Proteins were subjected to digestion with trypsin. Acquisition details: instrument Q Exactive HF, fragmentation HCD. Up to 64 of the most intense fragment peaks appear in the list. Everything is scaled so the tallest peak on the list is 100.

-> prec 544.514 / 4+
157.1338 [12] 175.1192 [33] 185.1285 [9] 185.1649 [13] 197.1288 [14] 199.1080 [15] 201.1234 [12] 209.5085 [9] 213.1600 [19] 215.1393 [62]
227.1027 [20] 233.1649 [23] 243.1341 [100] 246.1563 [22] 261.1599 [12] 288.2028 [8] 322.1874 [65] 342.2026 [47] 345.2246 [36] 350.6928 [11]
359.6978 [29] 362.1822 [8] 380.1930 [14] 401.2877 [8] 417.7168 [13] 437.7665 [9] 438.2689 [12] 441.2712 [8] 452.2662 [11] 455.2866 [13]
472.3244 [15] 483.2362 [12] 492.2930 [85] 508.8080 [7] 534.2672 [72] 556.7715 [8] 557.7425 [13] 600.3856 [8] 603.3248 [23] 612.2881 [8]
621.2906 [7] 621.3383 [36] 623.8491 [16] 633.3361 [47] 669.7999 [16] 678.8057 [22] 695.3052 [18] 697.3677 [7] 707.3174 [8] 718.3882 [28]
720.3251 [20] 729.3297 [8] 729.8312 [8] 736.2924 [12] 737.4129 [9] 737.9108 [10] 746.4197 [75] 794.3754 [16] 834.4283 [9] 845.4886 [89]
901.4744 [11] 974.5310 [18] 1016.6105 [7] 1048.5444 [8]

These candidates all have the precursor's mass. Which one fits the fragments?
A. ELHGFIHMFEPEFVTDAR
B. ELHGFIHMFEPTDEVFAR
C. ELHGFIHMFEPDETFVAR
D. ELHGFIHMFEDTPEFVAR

D; ELHGFIHMFEDTPEFVAR. Matching b and y ions: 10 for A, 12 for B, 12 for C and 17 for D.

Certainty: 0.99
Ion assignments:
175.1192	y(1)
246.1563	y(2)
345.2246	y(3)
492.2930	y(4)
621.3383	y(5)
718.3882	y(6)
359.6978	y(6)++
243.1341	b(2)
380.1930	b(3)
697.3677	b(6)
834.4283	b(7)
417.7168	b(7)++
483.2362	b(8)++
556.7715	b(9)++
621.2906	b(10)++
678.8057	b(11)++
729.3297	b(12)++
603.3248	y(5)-H2O
350.6928	y(6)-H2O++
362.1822	b(3)-H2O
612.2881	b(10)-H2O++
669.7999	b(11)-H2O++
720.3251	b(12)-H2O++
215.1393	a(2)
199.1080	internal-TP
227.1027	internal-PE
233.1649	internal-FI-CO
261.1599	internal-FI
729.8312	b(12)++ iso1
Probably co-isolated: ALAETVFGDEQAIIR, charge 3, m/z 544.96; its peaks: b(2) 185.1285, y(2) 288.2028, y(3) 401.2877, y(4) 472.3244, y(5) 600.3856, y(8) 901.4744, y(9) 1048.5444